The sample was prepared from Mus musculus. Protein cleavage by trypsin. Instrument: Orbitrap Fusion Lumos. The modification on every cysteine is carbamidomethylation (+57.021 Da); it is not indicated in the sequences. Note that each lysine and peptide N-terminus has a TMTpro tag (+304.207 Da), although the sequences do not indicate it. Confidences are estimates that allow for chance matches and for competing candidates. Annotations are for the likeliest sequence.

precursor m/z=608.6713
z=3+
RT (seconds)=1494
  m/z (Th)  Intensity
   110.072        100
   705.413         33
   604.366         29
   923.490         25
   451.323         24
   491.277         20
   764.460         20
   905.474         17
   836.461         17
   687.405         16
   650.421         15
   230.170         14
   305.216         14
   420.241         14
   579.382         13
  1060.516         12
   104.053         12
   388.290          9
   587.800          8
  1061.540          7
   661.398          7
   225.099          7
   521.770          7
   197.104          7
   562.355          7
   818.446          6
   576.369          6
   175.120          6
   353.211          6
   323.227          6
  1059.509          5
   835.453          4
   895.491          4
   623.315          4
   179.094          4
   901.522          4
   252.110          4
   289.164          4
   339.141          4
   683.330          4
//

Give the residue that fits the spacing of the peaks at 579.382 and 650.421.
The two peaks differ by 71.039; this matches alanine (A), residue mass 71.037.

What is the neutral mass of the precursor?
1822.992 Da, the result of (m/z minus 1.00728) times 3.

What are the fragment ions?
immonium M 104.053; immonium H 110.072; SH-CO internal 197.104; SH internal 225.099; HN internal 252.110; cleaved tag 305.216; SHN internal 339.141; b1 420.241; y1 451.323; b2 491.277; b7-H2O++ 521.770; y2-NH3 562.355; a3 576.369; y2 579.382; b8++ 587.800; b3 604.366; b9++ 623.315; y3 650.421; b4-H2O 687.405; b4 705.413; y4 764.460; b5-H2O 818.446; b5 836.461; a6 895.491; y5 901.522; b6-H2O 905.474; b6 923.490

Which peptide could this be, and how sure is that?
1. DALTMSHNAQK - almost certain, 99%

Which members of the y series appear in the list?
y1, y2, y3, y4 and y5.

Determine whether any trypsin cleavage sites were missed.
Count: 0.